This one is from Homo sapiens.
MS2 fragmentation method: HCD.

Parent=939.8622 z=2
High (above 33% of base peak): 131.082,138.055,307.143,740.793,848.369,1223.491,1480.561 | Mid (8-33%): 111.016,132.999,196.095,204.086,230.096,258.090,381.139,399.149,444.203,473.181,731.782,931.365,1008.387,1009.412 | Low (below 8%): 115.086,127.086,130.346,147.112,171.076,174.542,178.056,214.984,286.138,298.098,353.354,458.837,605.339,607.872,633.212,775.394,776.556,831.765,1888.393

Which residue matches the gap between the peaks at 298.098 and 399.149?
For a gap of 101.051, the match is threonine (T), with residue mass 101.048.

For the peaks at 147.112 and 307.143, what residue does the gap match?
The peaks are 160.031 apart, matching cysteine (C) with carbamidomethylation with residue mass 160.031.

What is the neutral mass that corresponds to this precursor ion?
1877.710 Da = 2 × (m/z − 1.00728).

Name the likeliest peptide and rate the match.
(-17.03)-QEGTPC(+57.02)SQC(+57.02)PSGYHC(+57.02)K
Match confidence: high

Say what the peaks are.
| m/z | ion |
|---|---|
| 147.112 | y1 |
| 230.096 | internal-PC(+57.02)-CO |
| 258.090 | internal-PC(+57.02) |
| 298.098 | b3 |
| 307.143 | y2 |
| 381.139 | b4-H2O |
| 399.149 | b4 |
| 444.203 | y3 |
| 473.181 | internal-PC(+57.02)SQ |
| 633.212 | internal-PC(+57.02)SQC(+57.02) |
| 731.782 | y12-H2O++ |
| 740.793 | y12++ |
| 848.369 | y7 |
| 1008.387 | y8 |
| 1223.491 | y10 |
| 1480.561 | y12 |